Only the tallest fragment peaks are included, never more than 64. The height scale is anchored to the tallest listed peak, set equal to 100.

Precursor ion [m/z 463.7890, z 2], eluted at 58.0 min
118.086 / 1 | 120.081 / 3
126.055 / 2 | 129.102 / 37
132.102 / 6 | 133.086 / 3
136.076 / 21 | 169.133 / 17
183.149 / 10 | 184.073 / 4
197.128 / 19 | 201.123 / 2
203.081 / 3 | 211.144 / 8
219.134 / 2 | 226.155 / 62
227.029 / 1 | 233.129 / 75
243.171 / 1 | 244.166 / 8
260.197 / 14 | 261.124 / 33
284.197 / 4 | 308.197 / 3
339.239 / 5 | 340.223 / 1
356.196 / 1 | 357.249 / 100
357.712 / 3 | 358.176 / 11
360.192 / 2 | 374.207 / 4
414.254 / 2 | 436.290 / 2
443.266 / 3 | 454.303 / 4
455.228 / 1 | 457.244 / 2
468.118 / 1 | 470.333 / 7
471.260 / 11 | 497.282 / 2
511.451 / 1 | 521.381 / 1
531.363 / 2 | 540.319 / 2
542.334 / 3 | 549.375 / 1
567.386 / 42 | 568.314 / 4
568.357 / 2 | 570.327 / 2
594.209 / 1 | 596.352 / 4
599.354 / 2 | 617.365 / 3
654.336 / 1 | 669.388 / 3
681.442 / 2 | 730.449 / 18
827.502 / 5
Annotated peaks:
- y1 +I, 132.10
- y2 +K, 260.20
- y3 +P, 357.25
- y4 +L, 470.33
- y5 +P, 567.39
- y5 2+, 284.20
- y6 +Y, 730.45
- y7 +P, 827.50
- y7 2+, 414.25
- b2 +VP, 197.13
- b3 +Y, 360.19
- b4 +P, 457.24
- b5 +L, 570.33
- y2-NH3, 243.17
- y3-H2O, 339.24
- y3-NH3, 340.22
- a2, 169.13
- a5, 542.33
- internal PL-CO, 183.15
- internal PL, 211.14
- internal PK, 226.16
- internal PY-CO, 233.13
- internal PY, 261.12
- internal PLP, 308.20
- internal PYP, 358.18
- internal YPL, 374.21
- internal PLPK, 436.29
- internal PYPL, 471.26
- internal PYPLP, 568.31
- Imm-Y, 136.08
Call: VPYPLPKI (99%)
Precursor mass error: -0.3 ppm
Share of listed intensity explained: 82%
Bonds covered: 7 of 7
Precursor neutral mass: 925.563 Da

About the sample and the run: The sample originates from Homo sapiens. Recorded for this sample: material: lung tumor tissue; clinical group: non-small cell lung carcinoma; extract: MHC class I immunoprecipitation (W6/32), eluted peptides. The experiment did not involve protease digestion of the sample. For these measurements the instrument was orbitrap.